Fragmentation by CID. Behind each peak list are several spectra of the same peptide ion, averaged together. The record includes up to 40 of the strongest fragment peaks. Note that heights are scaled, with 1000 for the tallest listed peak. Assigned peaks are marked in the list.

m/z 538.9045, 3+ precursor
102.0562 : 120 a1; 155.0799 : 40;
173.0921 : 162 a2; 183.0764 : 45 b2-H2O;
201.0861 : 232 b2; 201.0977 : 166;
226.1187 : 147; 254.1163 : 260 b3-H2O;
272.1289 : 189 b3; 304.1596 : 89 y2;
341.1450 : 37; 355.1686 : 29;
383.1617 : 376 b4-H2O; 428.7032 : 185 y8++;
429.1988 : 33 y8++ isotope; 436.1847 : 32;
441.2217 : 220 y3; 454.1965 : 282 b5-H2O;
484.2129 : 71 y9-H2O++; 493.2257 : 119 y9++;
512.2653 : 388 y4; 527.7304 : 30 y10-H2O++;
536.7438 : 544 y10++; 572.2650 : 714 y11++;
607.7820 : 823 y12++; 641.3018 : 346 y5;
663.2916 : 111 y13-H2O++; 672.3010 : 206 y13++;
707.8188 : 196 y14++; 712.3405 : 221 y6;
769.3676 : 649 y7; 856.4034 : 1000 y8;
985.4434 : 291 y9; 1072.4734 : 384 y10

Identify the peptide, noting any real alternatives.
EAAEAASESGAEAHER [confident]

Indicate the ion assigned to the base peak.
m/z 856.4034 represents y8, namely the last 8 residues (SGAEAHER), charge 1+.

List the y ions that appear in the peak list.
y2, y3, y4, y5, y6, y7, y8, y9, y10, y11, y12, y13 and y14.